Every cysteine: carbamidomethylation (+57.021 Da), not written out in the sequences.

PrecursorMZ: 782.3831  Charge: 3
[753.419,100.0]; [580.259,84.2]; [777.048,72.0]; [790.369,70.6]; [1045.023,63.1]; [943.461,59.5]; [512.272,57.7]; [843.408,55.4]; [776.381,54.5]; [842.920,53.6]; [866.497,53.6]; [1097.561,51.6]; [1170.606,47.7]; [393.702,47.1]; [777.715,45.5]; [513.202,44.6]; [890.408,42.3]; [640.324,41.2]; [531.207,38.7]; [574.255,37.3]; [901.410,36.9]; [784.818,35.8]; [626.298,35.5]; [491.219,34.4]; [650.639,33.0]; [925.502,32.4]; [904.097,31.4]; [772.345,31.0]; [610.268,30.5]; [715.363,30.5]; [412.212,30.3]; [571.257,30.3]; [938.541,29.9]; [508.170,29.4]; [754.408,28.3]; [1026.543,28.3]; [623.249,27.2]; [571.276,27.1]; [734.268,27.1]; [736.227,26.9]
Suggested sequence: QQGFSLEQTSAACALLQDLHK, probability 0.90
PTMs: only the fixed ones
Theoretical neutral mass: 2344.1481 Da
Explained intensity: 35%
Measured neutral mass: 2344.127 Da
Order taken from the database: G3-L6, Q8-A12, C13-A14, L16-Q17, D18-K21
Marked peaks: 512.272 y4, 531.207 b5-NH3, 753.419 y6, 772.345 b7-H2O, 776.381 prec-H2O^3, 790.369 b7, 842.920 y15^2, 866.497 y7, 901.410 b8-NH3, 1045.023 y19^2, 1097.561 y9

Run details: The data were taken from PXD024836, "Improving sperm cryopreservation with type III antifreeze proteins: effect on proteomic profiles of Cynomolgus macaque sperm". Recorded for this sample: organism: Macaca fascicularis; material: sperm. The protease here was trypsin. Instrument for these spectra: timsTOF Pro.